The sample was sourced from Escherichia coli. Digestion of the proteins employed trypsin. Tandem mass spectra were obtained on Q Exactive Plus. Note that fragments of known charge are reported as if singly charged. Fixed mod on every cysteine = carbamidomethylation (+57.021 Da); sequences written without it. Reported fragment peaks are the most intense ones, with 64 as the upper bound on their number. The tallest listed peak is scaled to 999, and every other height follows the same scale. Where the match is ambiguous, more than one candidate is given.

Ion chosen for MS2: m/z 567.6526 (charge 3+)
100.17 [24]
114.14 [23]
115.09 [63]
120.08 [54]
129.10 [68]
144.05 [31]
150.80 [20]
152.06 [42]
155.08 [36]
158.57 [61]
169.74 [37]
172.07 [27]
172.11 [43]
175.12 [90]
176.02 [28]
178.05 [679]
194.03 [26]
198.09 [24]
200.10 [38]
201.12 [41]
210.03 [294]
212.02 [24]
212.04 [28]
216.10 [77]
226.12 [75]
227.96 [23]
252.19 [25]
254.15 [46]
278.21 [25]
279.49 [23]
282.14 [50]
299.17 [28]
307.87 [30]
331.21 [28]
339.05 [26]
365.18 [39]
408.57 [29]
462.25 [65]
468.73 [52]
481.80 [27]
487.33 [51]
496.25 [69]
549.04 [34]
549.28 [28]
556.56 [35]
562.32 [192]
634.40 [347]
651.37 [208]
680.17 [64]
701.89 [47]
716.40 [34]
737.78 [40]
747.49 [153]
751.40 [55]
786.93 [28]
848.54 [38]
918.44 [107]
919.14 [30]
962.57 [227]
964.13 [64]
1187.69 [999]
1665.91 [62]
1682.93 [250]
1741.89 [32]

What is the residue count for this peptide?
Peptide length = 15 residues.

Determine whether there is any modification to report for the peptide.
No, none.

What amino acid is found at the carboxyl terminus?
Arginine, R.

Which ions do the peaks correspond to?
m/z 120.08: immonium F
m/z 172.11: a2
m/z 175.12: y1
m/z 198.09: internal TN-H2O
m/z 200.10: b2
m/z 201.12: internal VT
m/z 216.10: internal TN
m/z 226.12: internal PQ
m/z 282.14: b3-NH3
m/z 299.17: b3
m/z 481.80: y8^2+
m/z 487.33: y4
m/z 496.25: b5-H2O
m/z 634.40: y5
m/z 651.37: y11^2+
m/z 701.89: y12^2+
m/z 747.49: y6
m/z 786.93: y14^2+
m/z 848.54: y7
m/z 962.57: y8
m/z 1187.69: y10

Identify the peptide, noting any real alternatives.
QAVTNPQNTLFAIKR
ID confidence: 99%